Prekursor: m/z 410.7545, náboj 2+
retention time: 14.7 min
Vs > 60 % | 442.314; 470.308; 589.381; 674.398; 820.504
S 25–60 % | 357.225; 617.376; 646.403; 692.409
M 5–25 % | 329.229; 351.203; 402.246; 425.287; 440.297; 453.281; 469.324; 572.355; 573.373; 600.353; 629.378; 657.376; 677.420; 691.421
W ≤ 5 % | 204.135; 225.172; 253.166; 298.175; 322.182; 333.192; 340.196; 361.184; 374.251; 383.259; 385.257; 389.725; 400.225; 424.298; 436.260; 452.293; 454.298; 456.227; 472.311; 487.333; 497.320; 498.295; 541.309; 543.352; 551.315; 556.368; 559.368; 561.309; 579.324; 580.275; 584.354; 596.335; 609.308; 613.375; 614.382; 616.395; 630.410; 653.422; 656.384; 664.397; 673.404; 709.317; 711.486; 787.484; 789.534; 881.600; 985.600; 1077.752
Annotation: {"204.14": "y2", "351.20": "y3", "551.32": "y5", "664.40": "y6", "357.23": "b3", "470.31": "b4", "617.38": "b5", "674.40": "b6", "333.19": "y3-H2O", "253.17": "b2-NH3", "340.20": "b3-NH3", "452.29": "b4-H2O", "453.28": "b4-NH3", "600.35": "b5-NH3", "656.38": "b6-H2O", "657.38": "b6-NH3", "329.23": "a3", "442.31": "a4", "589.38": "a5", "646.40": "a6", "402.25": "prec-NH3^2", "820.50": "prec"}
Candidate peptides:
  RLSIFGK, 99%
Modifications: none; Chemical formula: C38H65N11O9; Mass error: -2.7 ppm; Share of listed intensity explained: 77%; Backbone bonds with an ion: 6 of 6; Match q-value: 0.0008; Protein: Inactive dipeptidyl peptidase 10 (Dpp10, Q6NXK7); Taxon: Mus musculus

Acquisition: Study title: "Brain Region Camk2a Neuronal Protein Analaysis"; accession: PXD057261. Source organism: Mus musculus. Peptides were produced with trypsin as the protease. Spectra from timsTOF Pro.